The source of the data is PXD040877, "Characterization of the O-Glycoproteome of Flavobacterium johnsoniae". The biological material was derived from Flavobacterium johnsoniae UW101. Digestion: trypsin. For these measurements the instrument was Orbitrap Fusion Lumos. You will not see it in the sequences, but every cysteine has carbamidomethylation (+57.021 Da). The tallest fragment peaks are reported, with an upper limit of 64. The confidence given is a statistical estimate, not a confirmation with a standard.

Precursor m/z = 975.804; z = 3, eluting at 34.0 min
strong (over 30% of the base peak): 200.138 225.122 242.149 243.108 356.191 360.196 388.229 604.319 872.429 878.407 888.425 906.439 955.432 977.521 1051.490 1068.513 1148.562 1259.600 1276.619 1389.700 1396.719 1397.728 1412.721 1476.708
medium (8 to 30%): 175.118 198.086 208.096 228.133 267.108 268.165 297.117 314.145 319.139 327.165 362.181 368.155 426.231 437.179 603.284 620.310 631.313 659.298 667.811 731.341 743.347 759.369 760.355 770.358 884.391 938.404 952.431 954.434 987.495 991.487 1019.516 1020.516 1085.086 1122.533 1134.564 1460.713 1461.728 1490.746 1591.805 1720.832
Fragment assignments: 200.138 = a(2), 228.133 = b(2), 242.149 = int LQ, 243.108 = int QN, 267.108 = int HE, 356.191 = b(3), 368.155 = int HET, 388.229 = y(3), 603.284 = b(10)++, 631.313 = y(5), 659.298 = b(11)-NH3++, 667.811 = b(11)++, 759.369 = y(6), 760.355 = b(13)-NH3++, 770.358 = b(6), 884.391 = b(7), 888.425 = y(7)-H2O, 906.439 = y(7), 938.404 = b(8)-NH3, 955.432 = b(8), 1019.516 = y(8), 1020.516 = y(8) iso1, 1051.490 = b(9)-NH3, 1068.513 = b(9), 1148.562 = y(9), 1259.600 = y(10)-NH3, 1276.619 = y(10), 1389.700 = y(11), 1490.746 = y(12), 1591.805 = y(13), 1720.832 = y(14)
Sequences that fit:
1. NLQNHYNAIHETTIQELFQQDNAR(+28.03), 45%
Neutral mass: 2924.390 Da